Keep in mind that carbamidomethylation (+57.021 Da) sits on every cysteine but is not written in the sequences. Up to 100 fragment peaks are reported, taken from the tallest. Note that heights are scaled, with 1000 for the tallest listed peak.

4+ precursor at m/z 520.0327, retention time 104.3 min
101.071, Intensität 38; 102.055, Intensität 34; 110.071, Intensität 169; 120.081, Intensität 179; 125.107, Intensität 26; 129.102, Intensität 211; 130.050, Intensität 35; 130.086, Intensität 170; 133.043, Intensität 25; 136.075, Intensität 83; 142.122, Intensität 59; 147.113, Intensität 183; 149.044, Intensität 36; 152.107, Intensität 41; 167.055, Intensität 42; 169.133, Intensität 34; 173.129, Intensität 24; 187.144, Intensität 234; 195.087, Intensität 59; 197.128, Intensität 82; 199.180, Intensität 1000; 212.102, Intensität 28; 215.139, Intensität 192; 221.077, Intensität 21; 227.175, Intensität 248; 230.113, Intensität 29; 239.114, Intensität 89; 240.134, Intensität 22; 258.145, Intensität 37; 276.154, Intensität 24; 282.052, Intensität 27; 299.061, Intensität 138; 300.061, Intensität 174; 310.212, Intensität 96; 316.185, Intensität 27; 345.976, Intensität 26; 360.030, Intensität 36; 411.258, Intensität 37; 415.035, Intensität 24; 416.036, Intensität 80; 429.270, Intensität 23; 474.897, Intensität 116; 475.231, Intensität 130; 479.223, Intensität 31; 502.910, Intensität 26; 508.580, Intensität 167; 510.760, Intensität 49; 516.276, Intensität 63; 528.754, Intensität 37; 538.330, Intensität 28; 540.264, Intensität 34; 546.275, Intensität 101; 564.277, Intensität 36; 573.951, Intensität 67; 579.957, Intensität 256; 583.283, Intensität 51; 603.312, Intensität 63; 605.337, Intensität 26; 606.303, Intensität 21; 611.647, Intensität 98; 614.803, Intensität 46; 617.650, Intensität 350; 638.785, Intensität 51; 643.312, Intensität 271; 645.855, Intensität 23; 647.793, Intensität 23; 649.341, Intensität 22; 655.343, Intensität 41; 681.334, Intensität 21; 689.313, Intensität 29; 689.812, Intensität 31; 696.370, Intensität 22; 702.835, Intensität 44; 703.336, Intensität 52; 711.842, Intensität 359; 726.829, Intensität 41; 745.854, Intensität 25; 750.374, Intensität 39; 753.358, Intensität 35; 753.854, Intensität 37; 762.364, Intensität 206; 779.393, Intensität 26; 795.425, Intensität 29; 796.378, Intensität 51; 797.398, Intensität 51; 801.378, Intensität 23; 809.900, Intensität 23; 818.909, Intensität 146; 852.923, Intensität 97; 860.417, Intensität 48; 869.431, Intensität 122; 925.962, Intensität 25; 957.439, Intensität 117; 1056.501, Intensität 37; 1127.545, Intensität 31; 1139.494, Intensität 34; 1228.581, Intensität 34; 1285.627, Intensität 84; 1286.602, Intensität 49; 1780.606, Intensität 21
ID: LILTLTHGTAVCTRTYEK - very strong
Mods: only the fixed ones; Chemical formula: C91H153N25O28S; Mass error: -1.0 ppm; Matched intensity: 72%; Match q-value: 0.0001; Source protein: Fatty acid-binding protein, heart (FABP3, P05413); Residues whose order the peaks leave open: C12-T13, T15-Y16
Ions assigned: immonium E (102.055) | immonium H (110.071) | y1-H2O (129.102) | y1-NH3 (130.086) | immonium C(cam) (133.043) | immonium Y (136.075) | y1 (147.113) | int(LT-CO) (187.144) | int(HG) (195.087) | int(LT-H2O) (197.128) | a2 (199.180) | int(GTA-H2O) (212.102) | int(LT) (215.139) | b2 (227.175) | int(GTA) (230.113) | int(TH) (239.114) | y2-H2O (258.145) | y2 (276.154) | int(TLT) (316.185) | int(LTLT) (429.270) | y12 3+ (474.897) | y12 3+ 13C (475.231) | y7 2+ (479.223) | y13 3+ (508.580) | y8 2+ (528.754) | y4 (540.264) | y14 3+ (546.275) | y9 2+ (564.277) | y15 3+ (579.957) | y10 2+ (614.803) | y16 3+ (617.650) | y11 2+ (643.312) | y17 3+ (655.343) | y5 (696.370) | y12-H2O 2+ (702.835) | y12-NH3 2+ (703.336) | y12 2+ (711.842) | y13-H2O 2+ (753.358) | y13-NH3 2+ (753.854) | y13 2+ (762.364) | y6-H2O (779.393) | y14-H2O 2+ (809.900) | y14 2+ (818.909) | y15-H2O 2+ (860.417) | y15 2+ (869.431) | y16 2+ (925.962) | y7 (957.439) | y8 (1056.501) | y9 (1127.545) | y10 (1228.581) | y11 (1285.627)

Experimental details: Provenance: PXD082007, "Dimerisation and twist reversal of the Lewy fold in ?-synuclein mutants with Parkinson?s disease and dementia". Organism of origin: Homo sapiens. Recorded for this sample: material: brain; extract: sarkosyl-insoluble fraction; method: label-free LC-MS/MS, Q Exactive Plus. Cleaved with trypsin. For these spectra the fragmentation method was HCD.